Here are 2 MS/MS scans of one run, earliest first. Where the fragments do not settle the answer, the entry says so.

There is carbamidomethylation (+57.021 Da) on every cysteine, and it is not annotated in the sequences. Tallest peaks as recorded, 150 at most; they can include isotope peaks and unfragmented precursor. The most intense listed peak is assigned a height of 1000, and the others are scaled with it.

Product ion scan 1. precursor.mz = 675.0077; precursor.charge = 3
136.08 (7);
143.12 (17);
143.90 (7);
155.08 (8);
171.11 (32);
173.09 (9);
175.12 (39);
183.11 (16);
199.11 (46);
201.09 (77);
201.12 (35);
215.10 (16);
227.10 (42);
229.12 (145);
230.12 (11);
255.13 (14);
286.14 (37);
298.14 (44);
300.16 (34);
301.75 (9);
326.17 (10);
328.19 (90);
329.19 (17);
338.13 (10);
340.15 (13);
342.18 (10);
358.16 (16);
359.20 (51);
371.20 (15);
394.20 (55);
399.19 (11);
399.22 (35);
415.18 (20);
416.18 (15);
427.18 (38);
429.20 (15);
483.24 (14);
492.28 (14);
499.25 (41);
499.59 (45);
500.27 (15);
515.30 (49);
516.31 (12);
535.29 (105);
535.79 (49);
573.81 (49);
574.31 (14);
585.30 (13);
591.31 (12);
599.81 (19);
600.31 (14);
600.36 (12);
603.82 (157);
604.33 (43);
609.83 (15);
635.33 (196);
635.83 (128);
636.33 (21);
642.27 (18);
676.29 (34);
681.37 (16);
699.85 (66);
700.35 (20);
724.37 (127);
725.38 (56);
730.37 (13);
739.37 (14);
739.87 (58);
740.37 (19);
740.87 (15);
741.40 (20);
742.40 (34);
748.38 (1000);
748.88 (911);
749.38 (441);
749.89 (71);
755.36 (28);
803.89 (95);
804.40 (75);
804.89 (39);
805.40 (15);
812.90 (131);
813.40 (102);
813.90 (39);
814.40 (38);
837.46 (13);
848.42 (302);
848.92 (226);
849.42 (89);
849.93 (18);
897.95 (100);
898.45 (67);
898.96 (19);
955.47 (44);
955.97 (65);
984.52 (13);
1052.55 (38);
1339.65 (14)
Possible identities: none found
Measured neutral mass: 2022.001 Da

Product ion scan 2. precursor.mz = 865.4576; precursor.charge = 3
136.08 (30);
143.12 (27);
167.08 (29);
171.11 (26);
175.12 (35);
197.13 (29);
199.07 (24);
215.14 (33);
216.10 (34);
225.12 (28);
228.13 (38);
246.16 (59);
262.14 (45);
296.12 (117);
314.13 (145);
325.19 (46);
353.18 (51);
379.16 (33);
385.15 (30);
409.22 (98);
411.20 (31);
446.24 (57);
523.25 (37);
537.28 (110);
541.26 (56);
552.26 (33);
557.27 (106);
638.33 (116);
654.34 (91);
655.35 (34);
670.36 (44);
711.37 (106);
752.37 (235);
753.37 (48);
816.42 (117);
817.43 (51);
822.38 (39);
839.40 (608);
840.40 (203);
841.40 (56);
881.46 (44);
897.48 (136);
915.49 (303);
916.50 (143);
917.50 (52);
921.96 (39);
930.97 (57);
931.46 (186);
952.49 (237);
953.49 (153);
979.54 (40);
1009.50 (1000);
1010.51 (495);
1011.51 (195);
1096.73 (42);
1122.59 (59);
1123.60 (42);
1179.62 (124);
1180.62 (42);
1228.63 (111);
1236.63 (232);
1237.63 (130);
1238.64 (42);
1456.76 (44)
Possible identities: unidentified
Measured neutral mass: 2593.351 Da

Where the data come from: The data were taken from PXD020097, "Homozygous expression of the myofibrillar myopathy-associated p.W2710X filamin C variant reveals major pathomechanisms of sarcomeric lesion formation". The sample material stems from Mus musculus. Experimental condition: material: soleus muscle fiber sarcoplasm, laser-microdissected; extract: tryptic digest. Protease: trypsin. Spectra from Q Exactive.